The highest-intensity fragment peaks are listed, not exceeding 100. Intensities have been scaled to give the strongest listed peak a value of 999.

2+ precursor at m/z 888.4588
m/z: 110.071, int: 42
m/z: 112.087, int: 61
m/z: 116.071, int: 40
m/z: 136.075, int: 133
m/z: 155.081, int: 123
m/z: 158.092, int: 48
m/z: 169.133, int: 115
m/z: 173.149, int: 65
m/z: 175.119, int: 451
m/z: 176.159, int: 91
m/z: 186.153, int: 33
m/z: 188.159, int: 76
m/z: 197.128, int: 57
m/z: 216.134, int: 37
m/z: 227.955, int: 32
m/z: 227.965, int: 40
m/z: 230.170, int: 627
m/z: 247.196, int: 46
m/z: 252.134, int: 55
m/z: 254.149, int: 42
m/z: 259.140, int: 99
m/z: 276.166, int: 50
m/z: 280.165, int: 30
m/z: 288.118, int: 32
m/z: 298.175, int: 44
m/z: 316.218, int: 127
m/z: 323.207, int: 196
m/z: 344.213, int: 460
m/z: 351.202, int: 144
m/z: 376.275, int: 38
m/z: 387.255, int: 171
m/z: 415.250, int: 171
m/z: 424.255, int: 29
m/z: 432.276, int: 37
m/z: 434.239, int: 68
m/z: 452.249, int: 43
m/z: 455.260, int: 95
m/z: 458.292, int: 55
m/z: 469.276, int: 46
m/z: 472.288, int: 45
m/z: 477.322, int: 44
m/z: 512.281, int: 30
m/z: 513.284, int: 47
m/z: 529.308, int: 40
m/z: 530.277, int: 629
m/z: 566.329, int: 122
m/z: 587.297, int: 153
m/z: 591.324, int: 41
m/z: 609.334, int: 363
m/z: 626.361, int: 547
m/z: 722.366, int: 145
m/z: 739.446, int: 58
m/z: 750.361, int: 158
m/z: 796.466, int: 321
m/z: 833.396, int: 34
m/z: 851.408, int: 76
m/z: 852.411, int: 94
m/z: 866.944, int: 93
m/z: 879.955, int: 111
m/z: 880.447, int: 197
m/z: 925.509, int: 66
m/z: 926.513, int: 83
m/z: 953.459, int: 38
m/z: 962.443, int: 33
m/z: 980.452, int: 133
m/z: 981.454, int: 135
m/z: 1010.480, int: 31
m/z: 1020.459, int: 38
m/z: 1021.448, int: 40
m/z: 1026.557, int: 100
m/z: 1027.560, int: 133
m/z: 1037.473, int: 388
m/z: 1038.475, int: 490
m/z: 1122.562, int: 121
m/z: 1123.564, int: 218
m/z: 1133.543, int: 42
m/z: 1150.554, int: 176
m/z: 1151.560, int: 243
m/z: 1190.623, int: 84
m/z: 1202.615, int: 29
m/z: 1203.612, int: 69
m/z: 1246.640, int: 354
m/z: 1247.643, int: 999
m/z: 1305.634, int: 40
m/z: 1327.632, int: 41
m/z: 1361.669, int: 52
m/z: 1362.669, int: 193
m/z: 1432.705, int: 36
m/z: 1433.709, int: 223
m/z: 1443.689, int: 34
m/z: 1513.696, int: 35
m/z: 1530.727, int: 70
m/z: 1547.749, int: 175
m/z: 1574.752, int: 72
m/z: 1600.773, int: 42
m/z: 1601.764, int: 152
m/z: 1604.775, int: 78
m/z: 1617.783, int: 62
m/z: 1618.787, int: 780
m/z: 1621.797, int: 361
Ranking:
1. [TMT6plex]-NADGYTEGIPGPVTR (prob. 0.99)
Elemental formula: C74[13C]4H123N20[15N]O26
Monoisotopic mass: 1774.9053 Da
Precursor error: -1.2 ppm
Matched intensity: 58%
Source protein: Uncharacterized protein, isoform F (CG12634, M9NF03)
Species: Drosophila melanogaster
Observed mass: 1774.903 Da
Order taken from the database: P12-V13
Ions assigned: y1 = 175.119, y2 = 276.166, y4 = 472.288, y5 = 529.308, y6 = 626.361, y7 = 739.446, y8 = 796.466, y9 = 925.509, y10 = 1026.557, y12 = 1246.640, y13 = 1361.669, y14 = 1432.705, b1 = 344.213, b2 = 415.250, b3 = 530.277, b4 = 587.297, b5 = 750.361, b6 = 851.408, b7 = 980.452, b8 = 1037.473, b9 = 1150.554, y1-NH3 = 158.092, y2-NH3 = 259.140, y4-NH3 = 455.260, y5-NH3 = 512.281, y6-NH3 = 609.334, b6-H2O = 833.396, b7-H2O = 962.443, a1 = 316.218, a2 = 387.255, a5 = 722.366, a9 = 1122.562, int(PG) = 155.081, int(PV-CO) = 169.133, int(PV) = 197.128, int(PGP) = 252.134, int(GPV) = 254.149, int(PVT-H2O) = 280.165, int(TEG) = 288.118, int(PVT) = 298.175, int(PGPV) = 351.202, int(PGPVT) = 452.249, imm. R-NH3 = 112.087, imm. Y = 136.075, intact tag = 230.170, b7 13C = 981.454, b8 13C = 1038.475, b9 13C = 1151.560

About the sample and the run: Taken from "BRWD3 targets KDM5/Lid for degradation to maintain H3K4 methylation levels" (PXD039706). organism=Drosophila melanogaster. Peptides were produced with trypsin as the protease. Acquired on Orbitrap Fusion with HCD.